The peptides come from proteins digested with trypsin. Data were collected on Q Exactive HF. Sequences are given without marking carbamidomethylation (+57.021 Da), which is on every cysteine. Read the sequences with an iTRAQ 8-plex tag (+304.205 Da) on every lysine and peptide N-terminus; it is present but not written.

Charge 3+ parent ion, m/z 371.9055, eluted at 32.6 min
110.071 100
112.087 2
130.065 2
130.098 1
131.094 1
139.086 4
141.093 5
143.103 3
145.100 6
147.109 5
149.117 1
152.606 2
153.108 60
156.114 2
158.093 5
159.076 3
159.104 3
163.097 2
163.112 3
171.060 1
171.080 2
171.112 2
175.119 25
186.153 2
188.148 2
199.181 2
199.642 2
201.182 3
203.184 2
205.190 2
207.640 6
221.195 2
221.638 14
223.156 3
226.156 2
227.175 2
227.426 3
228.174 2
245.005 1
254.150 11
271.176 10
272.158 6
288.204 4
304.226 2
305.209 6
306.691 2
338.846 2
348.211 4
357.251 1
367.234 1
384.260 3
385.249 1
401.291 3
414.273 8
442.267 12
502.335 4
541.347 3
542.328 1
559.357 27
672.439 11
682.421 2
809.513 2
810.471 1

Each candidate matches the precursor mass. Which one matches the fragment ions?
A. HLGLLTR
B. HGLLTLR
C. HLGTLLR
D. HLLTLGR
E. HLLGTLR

C; HLGTLLR. Number of matched b and y ions: 7 for A, 7 for B, 9 for C, 6 for D and 6 for E.

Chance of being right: 99%
What each peak is: 175.119 (y1); 288.204 (y2); 401.291 (y3); 502.335 (y4); 559.357 (y5); 672.439 (y6); 442.267 (b1); 221.638 (b1++); 306.691 (b3++); 158.093 (y1-NH3); 271.176 (y2-NH3); 384.260 (y3-NH3); 541.347 (y5-H2O); 542.328 (y5-NH3); 348.211 (b4-H2O++); 414.273 (a1); 159.076 (internal GT); 171.112 (internal LG); 199.181 (internal LL-CO); 227.175 (internal LL); 110.071 (Imm-H); 112.087 (Imm-R-NH3)